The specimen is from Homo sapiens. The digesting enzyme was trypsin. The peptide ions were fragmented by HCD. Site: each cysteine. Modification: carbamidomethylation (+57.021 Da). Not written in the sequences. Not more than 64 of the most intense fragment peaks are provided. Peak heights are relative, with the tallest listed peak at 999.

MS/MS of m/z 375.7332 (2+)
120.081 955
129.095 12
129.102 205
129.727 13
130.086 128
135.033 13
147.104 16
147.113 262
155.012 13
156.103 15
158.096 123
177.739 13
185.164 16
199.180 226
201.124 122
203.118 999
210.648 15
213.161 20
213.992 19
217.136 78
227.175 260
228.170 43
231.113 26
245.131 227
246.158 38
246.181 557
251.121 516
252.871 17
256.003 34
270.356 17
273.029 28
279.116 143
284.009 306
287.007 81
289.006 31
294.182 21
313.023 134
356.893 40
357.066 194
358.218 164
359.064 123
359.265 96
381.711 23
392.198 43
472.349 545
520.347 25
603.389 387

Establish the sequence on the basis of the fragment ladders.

Precursor at m/z 375.7332 and 2+, hence neutral mass 749.452 Da.

y series | from C-terminus | start H2O + H+ (19.018):
y1 147.113: +128.095 = K
y2 246.181: +99.068 = V
y3 359.265: +113.084 = L/I
y4 472.349: +113.084 = L/I
y5 603.389: +131.040 = M
Last y ion to MH+: 147.07 = F

The b ladder begins at 1.007 (a proton) and is read from the N-terminus:
b2 279.116: +278.109 = a gap (could be D + Y, or F + M, in either order)
b3 392.198: +113.082 = L/I
Taking water and the last b ion from MH+ leaves 340.25 = residues left unassigned

Answer: the peptide is FMLIVK, with calculated mass 749.451 Da. Caveat: nothing in these steps tells L from I.

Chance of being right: 0.98
Interpreted peaks: 120.08 imm F, 246.18 y2, 472.35 y4, 251.12 a2, 603.39 y5, 147.11 y1, 227.18 int. LI, 245.13 int. ML, 199.18 int. LI-28, 129.10 y1-18, 358.22 int. MLI, 279.12 b2, 130.09 y1-17, 359.27 y3, 217.14 int. ML-28, 228.17 y2-18, 392.20 b3, 213.16 int. IV, 185.16 int. IV-28